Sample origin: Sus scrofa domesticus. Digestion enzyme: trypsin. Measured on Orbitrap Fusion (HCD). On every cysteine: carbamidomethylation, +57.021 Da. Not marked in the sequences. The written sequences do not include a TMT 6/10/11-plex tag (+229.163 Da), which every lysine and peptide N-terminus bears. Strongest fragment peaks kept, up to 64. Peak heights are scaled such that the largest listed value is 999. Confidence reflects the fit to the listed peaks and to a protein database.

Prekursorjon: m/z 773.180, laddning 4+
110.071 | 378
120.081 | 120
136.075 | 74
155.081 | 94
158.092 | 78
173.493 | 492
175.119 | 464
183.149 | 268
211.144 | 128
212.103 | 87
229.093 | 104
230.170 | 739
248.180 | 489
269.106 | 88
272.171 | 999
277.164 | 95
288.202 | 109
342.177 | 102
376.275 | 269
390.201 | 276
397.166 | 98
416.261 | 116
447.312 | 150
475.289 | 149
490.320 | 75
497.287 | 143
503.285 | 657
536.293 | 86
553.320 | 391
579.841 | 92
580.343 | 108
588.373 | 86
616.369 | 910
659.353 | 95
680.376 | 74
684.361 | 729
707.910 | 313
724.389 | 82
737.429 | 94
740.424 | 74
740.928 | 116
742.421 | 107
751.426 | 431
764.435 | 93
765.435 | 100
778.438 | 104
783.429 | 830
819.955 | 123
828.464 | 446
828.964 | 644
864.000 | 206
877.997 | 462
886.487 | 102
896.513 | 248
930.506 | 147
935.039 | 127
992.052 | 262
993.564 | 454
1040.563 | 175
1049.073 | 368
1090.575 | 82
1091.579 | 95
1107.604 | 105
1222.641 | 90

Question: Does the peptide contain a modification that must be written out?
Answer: Negative.

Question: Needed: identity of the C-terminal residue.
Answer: R, that is, arginine.

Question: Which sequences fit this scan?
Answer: CIIPNETKSPGVIDNPLVMHQLR (0.99)

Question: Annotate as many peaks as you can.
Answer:
110.071,imm. H
155.081,int. PG
158.092,y(1)-NH3
175.119,y(1)
183.149,int. IP-CO
211.144,int. IP
212.103,int. PN
230.170,tag ion
269.106,int. MH
277.164,y(4) 2+
288.202,y(2)
390.201,b(1)
397.166,int. MHQ
416.261,y(3)
475.289,a(2)
497.287,y(8) 2+
503.285,b(2)
536.293,y(4)-NH3
553.320,y(4)
588.373,a(3)
616.369,b(3)
659.353,y(11)-H2O 2+
684.361,y(5)
707.910,b(8) 2+
742.421,b(9)-H2O 2+
751.426,b(9) 2+
783.429,y(6)
819.955,b(11)-NH3 2+
828.464,b(11) 2+
828.964,b(11) 2+ isotope
877.997,b(12) 2+
886.487,int. PNETKS
896.513,y(7)
992.052,b(14) 2+
993.564,y(8)
1040.563,b(15)-NH3 2+
1049.073,b(15) 2+
1090.575,y(9)-NH3
1091.579,y(9)-NH3 isotope
1107.604,y(9)
1222.641,y(10)

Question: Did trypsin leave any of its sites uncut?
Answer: The peptide has 1, after K8.

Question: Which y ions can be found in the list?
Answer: y1, y2, y3, y4, y5, y6, y7, y8, y9 and y10.

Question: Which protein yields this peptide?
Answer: Myosin-7 (MYH7, P79293), residues 672 to 694 (not unique: other genes encoding it, 15).

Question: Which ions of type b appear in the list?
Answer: b1, b2, b3, b8, b9, b11, b12, b14 and b15.